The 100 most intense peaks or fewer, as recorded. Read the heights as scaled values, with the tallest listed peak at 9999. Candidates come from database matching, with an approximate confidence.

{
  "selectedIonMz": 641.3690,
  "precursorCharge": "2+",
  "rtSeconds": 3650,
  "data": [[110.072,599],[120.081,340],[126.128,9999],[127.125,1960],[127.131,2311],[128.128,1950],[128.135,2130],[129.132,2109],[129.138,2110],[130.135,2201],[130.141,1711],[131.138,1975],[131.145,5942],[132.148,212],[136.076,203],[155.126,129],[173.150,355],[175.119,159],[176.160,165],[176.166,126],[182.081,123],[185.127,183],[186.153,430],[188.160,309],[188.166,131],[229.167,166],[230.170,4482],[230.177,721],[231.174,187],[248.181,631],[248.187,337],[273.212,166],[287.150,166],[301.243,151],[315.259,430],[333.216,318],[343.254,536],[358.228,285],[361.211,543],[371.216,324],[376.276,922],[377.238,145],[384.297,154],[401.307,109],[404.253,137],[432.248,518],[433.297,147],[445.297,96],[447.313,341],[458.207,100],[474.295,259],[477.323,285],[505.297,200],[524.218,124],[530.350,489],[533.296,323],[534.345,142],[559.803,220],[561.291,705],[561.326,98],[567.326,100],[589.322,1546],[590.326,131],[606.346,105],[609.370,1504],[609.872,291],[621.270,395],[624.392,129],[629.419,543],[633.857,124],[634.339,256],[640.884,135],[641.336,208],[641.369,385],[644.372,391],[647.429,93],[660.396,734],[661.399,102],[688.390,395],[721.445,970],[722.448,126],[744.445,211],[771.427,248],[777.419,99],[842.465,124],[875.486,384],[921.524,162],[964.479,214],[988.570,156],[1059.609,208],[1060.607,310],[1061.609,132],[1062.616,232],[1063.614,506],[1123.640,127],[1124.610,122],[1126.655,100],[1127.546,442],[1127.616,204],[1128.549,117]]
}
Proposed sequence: (tmt)-MAEPFTK(tmt), firm, 99%
Modified residues: a TMT 6/10/11-plex tag on the N-terminus and a TMT 6/10/11-plex tag on K7
Elemental formula: C53[13C]8H98N10[15N]2O15S
Calculated monoisotopic mass: 1280.7204 Da
Precursor mass error: +2.3 ppm
Share of listed intensity explained: 69%
Bond coverage: 6 of 6
Protein: Exportin-5 (XPO5, Q9HAV4)
Residues: 795-801
Stretches of unproven order: none
Peak labels:
y1 +K(tmt)	376.276
y2 +T	477.323
y3 +F	624.392
y4 +P	721.445
y6 +AE	921.524
b1 +(tmt)-M	361.211
b2 +A	432.248
b3 +E	561.291
a1	333.216
a2	404.253
a3	533.296
precursor^2	641.369
Imm-F	120.081
intact tag	230.170
reporter ion	126.128
reporter ion	127.125
reporter ion	127.131
reporter ion	128.128
reporter ion	128.135
reporter ion	129.132
reporter ion	129.138
reporter ion	130.135
reporter ion	130.141
reporter ion	131.138
reporter ion	131.145
reporter ion M+1	132.148
intact tag M+1	231.174
y4 M+1	722.448

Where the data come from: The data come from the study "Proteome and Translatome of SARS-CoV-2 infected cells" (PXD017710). The analysed material came from Homo sapiens. Conditions of this sample: run type: fraction series; material: cells; fraction: 6. Digestion: trypsin. Spectra were recorded on Q Exactive HF using HCD fragmentation.